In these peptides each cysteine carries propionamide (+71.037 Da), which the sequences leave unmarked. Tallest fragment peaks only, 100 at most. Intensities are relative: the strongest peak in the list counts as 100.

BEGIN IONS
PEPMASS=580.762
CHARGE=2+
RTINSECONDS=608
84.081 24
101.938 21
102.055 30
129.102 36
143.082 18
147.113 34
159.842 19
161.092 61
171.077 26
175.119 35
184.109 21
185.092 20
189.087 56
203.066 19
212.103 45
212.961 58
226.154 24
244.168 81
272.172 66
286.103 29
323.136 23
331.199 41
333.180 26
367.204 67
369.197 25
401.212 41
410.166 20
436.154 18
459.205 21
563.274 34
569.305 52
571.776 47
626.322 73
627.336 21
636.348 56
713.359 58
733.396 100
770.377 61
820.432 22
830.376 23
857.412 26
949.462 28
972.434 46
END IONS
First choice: TSDSGSGPAPER (confidence 0.99)
Mods: none; Formula: C45H73N15O21; Intensity explained: 36%; Bond coverage: 8 of 11; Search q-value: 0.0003; From protein: Protein-serine/threonine kinase (PDK1, A0A3Q1LYU1); Precursor neutral mass: 1159.509 Da; Termini: one end was not made by the enzyme; Stretches of unproven order: T1-S2, P8-A9, P10-E11
Labelled peaks:
102.055 → Imm-E
161.092 → a2
171.077 → b2-H2O
175.119 → y1
189.087 → b2
286.103 → b3-H2O
401.212 → y3
569.305 → y5
626.322 → y6
713.359 → y7
770.377 → y8
857.412 → y9
972.434 → y10

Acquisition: Species: Bos taurus. Sample conditions: strain: German Holstein; material: kidney cortex and medulla; medium: total mixed ration, 15% crude protein. Proteins were subjected to digestion with trypsin. Data acquired on Q Exactive HF.